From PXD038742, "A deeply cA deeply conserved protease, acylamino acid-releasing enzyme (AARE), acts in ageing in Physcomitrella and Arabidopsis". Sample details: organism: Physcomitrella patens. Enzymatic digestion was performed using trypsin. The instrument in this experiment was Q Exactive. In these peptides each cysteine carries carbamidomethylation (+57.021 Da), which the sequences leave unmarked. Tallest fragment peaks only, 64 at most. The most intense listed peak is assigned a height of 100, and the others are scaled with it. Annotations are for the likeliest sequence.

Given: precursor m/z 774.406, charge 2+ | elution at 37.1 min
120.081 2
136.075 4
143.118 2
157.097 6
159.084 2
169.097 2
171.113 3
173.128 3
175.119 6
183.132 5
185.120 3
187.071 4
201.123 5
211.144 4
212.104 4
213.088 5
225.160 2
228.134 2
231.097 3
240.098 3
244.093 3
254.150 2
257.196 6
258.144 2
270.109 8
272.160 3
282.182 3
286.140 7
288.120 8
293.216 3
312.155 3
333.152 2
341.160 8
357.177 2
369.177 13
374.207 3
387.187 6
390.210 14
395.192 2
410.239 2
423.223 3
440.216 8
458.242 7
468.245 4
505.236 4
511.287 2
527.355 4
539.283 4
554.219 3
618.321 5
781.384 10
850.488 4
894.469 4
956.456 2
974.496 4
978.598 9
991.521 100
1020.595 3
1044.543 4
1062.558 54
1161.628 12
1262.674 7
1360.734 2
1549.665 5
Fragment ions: y1 +R = 175.119; y3 +QS = 390.210; y4 +D = 505.236; y5 +I = 618.321; y6 +Y = 781.384; y7 +L = 894.469; y8 +P = 991.521; y9 +A = 1062.558; y10 +V = 1161.628; y11 +T = 1262.674; b2 +VG = 157.097; b3 +E = 286.140; b4 +T = 387.187; y8-NH3 = 974.496; y9-H2O = 1044.543; b4-H2O = 369.177; b5-H2O = 468.245; b6-H2O = 539.283; a3 = 258.144; internal-VA-CO = 143.118; internal-AP = 169.097; internal-VA = 171.113; internal-TV-CO = 173.128; internal-GE = 187.071; internal-TV = 201.123; internal-PL = 211.144; internal-ET-H2O = 213.088; internal-ET = 231.097; internal-DQ = 244.093; internal-TVA-H2O = 254.150; internal-GET-H2O = 270.109; internal-TVA = 272.160; internal-APL = 282.182; internal-GET = 288.120; internal-IDQ = 357.177; internal-PLY = 374.207; imm(Y) = 136.075
Sequence: VGETVAPLYIDQSR (99%)
Modified residues: none; Formula: C68H110N18O23; Theoretical neutral mass: 1546.7991 Da; Cleavages seen: 11 of 13; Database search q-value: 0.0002; Order not fixed by the main ion series: V1-G2, Q12-S13